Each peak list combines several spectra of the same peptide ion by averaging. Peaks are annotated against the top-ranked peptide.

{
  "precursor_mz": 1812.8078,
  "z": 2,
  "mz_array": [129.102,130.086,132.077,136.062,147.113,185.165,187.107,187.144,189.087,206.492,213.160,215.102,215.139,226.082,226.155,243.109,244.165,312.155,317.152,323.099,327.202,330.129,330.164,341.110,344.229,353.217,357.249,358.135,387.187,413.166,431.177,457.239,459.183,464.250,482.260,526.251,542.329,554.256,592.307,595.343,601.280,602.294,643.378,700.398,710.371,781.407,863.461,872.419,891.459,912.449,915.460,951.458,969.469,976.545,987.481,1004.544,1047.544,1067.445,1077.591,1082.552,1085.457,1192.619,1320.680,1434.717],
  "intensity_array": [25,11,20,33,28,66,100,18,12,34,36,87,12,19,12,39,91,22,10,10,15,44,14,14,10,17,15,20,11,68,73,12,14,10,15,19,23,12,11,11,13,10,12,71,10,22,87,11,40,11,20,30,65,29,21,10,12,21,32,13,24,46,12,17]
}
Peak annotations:
| m/z | ion |
|---|---|
| 147.113 | y1 +K |
| 244.165 | y2 +P |
| 357.249 | y3 +L |
| 542.329 | y5 +GQ |
| 643.378 | y6 +T |
| 700.398 | y7 +G |
| 863.461 | y8 +Y |
| 976.545 | y9 +L |
| 1077.591 | y10 +T |
| 1192.619 | y11 +D |
| 1320.680 | y12 +Q |
| 1434.717 | y13 +N |
| 129.102 | y1-H2O |
| 130.086 | y1-NH3 |
| 226.155 | y2-H2O |
| 312.155 | internal-DTL-H2O |
| 327.202 | internal-LVN |
| 330.164 | internal-DTL |
| 358.135 | internal-NQD |
| 459.183 | internal-NQDT |
Candidate: LHTEQH(ph)GYSENY(ph)VPYLVNQDTLYGTGQLPK
Confidence: weak
Runners-up: LHTEQH(ph)GY(ph)SENYVPYLVNQDTLYGTGQLPK - very weak; LHTEQH(ph)GYSENYVPY(ph)LVNQDTLYGTGQLPK - very weak; LHTEQH(ph)GYS(ph)ENYVPYLVNQDTLYGTGQLPK - very weak
Too few site-determining ions to place the modification firmly.

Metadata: The sample was taken from Escherichia coli. Note that fragmentation was by HCD.